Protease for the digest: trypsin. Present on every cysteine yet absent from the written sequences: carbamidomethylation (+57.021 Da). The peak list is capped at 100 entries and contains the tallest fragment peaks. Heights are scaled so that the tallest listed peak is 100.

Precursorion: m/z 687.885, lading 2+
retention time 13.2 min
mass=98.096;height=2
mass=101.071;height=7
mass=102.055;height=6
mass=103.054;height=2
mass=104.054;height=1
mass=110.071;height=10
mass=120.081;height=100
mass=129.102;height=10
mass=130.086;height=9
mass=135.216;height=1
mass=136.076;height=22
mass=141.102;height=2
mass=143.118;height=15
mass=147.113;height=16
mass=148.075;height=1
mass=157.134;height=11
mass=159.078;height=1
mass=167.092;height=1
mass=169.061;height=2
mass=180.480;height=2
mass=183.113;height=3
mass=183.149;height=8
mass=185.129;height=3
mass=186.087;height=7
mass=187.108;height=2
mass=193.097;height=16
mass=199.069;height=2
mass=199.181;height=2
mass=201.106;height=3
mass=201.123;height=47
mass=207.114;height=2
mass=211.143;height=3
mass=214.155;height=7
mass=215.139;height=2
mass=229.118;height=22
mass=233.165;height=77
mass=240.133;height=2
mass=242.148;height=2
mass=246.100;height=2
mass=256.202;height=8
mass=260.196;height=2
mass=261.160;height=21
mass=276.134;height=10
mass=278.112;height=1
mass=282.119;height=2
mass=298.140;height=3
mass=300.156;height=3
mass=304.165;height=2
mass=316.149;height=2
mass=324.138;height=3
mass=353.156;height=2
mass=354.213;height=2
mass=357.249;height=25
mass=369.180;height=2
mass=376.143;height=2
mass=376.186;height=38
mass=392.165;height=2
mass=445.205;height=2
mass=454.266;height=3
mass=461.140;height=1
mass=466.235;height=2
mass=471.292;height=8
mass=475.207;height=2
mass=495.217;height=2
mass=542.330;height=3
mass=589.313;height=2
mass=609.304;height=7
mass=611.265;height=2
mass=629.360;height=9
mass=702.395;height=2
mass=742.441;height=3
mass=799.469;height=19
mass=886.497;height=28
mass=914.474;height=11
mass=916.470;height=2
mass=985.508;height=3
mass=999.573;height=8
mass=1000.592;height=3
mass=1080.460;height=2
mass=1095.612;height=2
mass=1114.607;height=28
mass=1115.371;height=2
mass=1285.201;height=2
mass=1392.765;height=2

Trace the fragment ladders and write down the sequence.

Precursor record: m/z 687.885 | charge 2+ | neutral mass 1373.755 Da.

y-ion series, C-terminus onward, starting at 19.018 (water plus a proton):
y1 147.113: +128.095 = K
y2 260.196: +113.083 = L/I
y3 357.249: +97.053 = P
y4 471.292: +114.043 = N
y5 542.330: +71.038 = A
y6 629.360: +87.030 = S
y7 742.441: +113.081 = L/I
y8 799.469: +57.028 = G
y9 886.497: +87.028 = S
y10 999.573: +113.076 = L/I
y11 1114.607: +115.034 = D
Gap from the last y ion to MH+: 260.16 = tentatively F + L/I, order unknown

b series (read from the N-terminus; start 1.007, a proton):
b2 261.160: +260.153 = tentatively F + L/I, order unknown
b3 376.186: +115.026 = D

Reading, N- to C-terminus: [260.153 Da]DLSGLSANPLK (unresolved stretches are given as masses). Any L could be I.

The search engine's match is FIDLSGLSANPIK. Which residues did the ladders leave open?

Gap 260.153 -> FI (260.152)
Its calculated mass is 1373.755 Da, and the precursor gives 1373.755.

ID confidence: 99%
Fragment annotation: {"immonium F": 120.081, "y1-H2O": 129.102, "y1-NH3": 130.086, "y1": 147.113, "internal SA": 159.078, "internal LS-H2O": 183.113, "internal PI-CO": 183.149, "internal AN": 186.087, "internal LS": 201.123, "internal PI": 211.143, "internal ID": 229.118, "a2": 233.165, "y2": 260.196, "b2": 261.160, "internal DLS-H2O": 298.140, "internal DLS": 316.149, "y3": 357.249, "b3": 376.186, "y4-NH3": 454.266, "y4": 471.292, "y5": 542.330, "y6": 629.360, "y7": 742.441, "y8": 799.469, "y9": 886.497, "y10": 999.573, "y10 iso1": 1000.592, "y11": 1114.607}